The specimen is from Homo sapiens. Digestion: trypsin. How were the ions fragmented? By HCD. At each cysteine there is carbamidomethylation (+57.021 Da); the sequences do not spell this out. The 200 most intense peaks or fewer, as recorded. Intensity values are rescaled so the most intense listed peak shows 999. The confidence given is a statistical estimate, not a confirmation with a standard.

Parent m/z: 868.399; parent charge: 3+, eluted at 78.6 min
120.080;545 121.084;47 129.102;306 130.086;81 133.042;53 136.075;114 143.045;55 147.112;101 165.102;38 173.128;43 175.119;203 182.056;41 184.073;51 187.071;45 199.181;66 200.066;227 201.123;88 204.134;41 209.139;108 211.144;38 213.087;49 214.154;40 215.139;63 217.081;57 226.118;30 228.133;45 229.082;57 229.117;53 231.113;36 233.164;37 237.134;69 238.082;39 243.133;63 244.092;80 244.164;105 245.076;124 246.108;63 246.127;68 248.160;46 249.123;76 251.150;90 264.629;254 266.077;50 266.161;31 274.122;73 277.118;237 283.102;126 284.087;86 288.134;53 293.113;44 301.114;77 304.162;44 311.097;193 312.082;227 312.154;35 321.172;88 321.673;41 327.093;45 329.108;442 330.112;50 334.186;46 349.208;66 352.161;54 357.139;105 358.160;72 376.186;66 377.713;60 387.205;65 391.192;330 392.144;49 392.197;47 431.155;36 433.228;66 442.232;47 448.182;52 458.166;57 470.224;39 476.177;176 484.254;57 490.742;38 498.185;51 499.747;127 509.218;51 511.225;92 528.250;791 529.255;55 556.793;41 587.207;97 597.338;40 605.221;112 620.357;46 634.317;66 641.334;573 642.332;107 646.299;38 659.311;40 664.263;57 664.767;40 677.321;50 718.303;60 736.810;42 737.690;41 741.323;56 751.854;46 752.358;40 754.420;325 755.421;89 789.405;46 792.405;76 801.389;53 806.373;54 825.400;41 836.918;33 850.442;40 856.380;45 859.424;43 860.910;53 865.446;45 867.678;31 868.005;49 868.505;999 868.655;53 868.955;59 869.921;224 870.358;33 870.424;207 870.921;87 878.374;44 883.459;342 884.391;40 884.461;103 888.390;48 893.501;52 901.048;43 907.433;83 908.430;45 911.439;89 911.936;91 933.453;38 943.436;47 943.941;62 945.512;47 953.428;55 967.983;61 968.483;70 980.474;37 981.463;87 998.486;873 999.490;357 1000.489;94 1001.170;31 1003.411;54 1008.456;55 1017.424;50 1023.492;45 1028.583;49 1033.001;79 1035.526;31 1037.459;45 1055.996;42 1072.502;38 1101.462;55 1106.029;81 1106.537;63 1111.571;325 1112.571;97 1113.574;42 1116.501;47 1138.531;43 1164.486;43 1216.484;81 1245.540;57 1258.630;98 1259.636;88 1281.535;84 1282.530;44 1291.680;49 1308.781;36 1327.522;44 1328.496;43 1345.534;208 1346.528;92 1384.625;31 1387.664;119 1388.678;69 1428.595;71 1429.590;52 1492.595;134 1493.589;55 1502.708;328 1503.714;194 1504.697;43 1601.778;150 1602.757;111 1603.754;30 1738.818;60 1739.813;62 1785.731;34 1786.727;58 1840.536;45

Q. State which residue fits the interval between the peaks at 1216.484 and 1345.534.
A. The residue mass of glutamate (E) is 129.043, which matches the gap of 129.050.

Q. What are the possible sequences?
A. (+43.01)-N(+0.98)GEFELMHVDEFIDELLHSER [almost certain]

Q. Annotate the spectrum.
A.
998.49,y8+
528.25,y4+
641.33,y5+
120.08,imm F
999.49,y8+ M+1
883.46,y7+
391.19,y3+
1502.71,y12+
754.42,y6+
1111.57,y9+
264.63,y4++
277.12,int EF
1345.53,b11+
175.12,y1+
1503.71,y12+ M+1
1601.78,y13+
1492.60,b12+
499.75,y8++
245.08,int DE
209.14,int HV-CO
642.33,y5+ M+1
884.46,y7+ M+1
1258.63,y10+
1112.57,y9+ M+1
1000.49,y8+ M+2
1346.53,b11+ M+1
511.23,y4-NH3+
251.15,int LH
755.42,y6+ M+1
201.12,int ID-CO
321.17,y5++
1259.64,y10+ M+1
981.46,y8-NH3+
1216.48,b10+
249.12,int EF-CO
358.16,int IDE
237.13,int HV
376.19,int FID
433.23,y7-H2O++
243.13,int EL
215.14,int EL-CO
1739.81,y14+ M+1
1738.82,y14+
377.71,y6++
664.26,b11-H2O++
217.08,int SE
1101.46,b9+
529.26,y4+ M+1
1493.59,b12+ M+1
352.16,int HVD
860.91,y14-H2O++
801.39,y13++
229.12,int ID
392.14,int DEF
442.23,y7++
121.08,imm F M+1
392.20,y3+ M+1
751.85,y12++
865.45,y7-H2O+
327.09,b3-H2O+
187.07,int GE
304.16,y2+
1327.52,b11-H2O+
1328.50,b11-NH3+
1113.57,y9+ M+2
321.67,y5++ M+1
752.36,y12++ M+1
664.77,b11-H2O++ M+1
490.74,y8-H2O++
980.47,y8-H2O+

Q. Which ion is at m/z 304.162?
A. m/z 304.162 is due to y2+, that is, the last 2 residues (ER), charge 1+.

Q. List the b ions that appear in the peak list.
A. b9, b10, b11 and b12.

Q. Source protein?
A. Pre-mRNA-splicing factor 38A (PRPF38A, Q8NAV1), residues 136 to 156.